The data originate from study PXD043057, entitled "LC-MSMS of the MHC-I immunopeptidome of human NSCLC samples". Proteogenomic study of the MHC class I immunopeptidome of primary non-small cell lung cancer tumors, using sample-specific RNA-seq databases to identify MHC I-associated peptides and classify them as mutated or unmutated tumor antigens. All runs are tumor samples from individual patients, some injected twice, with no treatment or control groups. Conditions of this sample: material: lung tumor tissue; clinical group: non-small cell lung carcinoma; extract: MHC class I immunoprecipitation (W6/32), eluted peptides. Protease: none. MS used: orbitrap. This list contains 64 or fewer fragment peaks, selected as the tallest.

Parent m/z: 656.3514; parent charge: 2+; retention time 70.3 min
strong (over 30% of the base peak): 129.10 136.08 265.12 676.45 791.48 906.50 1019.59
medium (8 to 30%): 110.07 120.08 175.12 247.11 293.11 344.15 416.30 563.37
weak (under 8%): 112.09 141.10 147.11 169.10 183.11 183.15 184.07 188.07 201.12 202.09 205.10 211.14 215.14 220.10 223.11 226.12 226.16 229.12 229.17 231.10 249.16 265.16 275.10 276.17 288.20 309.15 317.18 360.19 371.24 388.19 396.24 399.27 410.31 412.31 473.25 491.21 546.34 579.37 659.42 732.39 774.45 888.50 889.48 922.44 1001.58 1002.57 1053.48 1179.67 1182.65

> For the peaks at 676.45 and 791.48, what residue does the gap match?
Taking the difference yields 115.03, in agreement with aspartate (D), residue mass 115.03.

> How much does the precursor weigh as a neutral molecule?
M = (m/z − 1.00728) × 2 = 1310.688 Da.

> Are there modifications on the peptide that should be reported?
No, none to report.

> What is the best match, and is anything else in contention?
EYIDDLFKLR, firm, 99%

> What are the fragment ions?
y7	906.50
a2	265.12
y8	1019.59
y5	676.45
y6	791.48
Y immonium	136.08
y4	563.37
F immonium	120.08
y1	175.12
b2	293.11
int IDD	344.15
y3	416.30
y7-NH3	889.48
y2	288.20
b2-H2O	275.10
int ID-CO	201.12
int ID	229.12
y9	1182.65
y7-H2O	888.50
int FK	276.17
y3-NH3	399.27
y6-NH3	774.45
y6++	396.24
y4-NH3	546.34
y8-NH3	1002.57
y5-NH3	659.42
b3-H2O	388.19
y8-H2O	1001.58
R-NH3 immonium	112.09
int DDLF	491.21

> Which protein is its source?
Rap guanine nucleotide exchange factor 2 (RAPGEF2, Q9Y4G8), residues 740 to 749.

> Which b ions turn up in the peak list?
b2.